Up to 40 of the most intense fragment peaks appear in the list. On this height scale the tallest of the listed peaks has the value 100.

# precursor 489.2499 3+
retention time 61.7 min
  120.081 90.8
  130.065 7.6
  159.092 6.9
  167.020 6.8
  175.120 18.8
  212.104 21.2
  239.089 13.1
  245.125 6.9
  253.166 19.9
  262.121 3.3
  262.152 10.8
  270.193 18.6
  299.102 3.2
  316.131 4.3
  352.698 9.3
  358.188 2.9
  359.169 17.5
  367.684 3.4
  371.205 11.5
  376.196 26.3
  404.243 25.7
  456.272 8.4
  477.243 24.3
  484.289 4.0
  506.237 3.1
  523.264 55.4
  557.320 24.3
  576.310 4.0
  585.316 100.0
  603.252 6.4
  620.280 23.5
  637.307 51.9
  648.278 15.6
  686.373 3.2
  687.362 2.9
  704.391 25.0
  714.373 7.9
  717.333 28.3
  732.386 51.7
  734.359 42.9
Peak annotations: y1 175.120 | y2 262.152 | y3 376.196 | y4 523.264 | y5 637.307 | y6 734.359 | y6(2+) 367.684 | b2 270.193 | b3 456.272 | b4 585.316 | b5 732.386 | y2-NH3 245.125 | y3-H2O 358.188 | y3-NH3 359.169 | y4-NH3 506.237 | y5-NH3 620.280 | y6-NH3 717.333 | b2-NH3 253.166 | b5-H2O 714.373 | a4 557.320 | a5 704.391 | internal PN 212.104 | internal NF 262.121 | internal WE 316.131 | imm(F) 120.081 | imm(W) 159.092
Likeliest peptide: LRWEFPNFNSR, 0.99
Mass error: +1.1 ppm; Share of listed intensity explained: 83%; Cleavages seen: 9 of 10; Taxon: Homo sapiens; Neutral mass: 1464.728 Da

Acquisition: Source organism: Homo sapiens. Precursor fragmentation: HCD.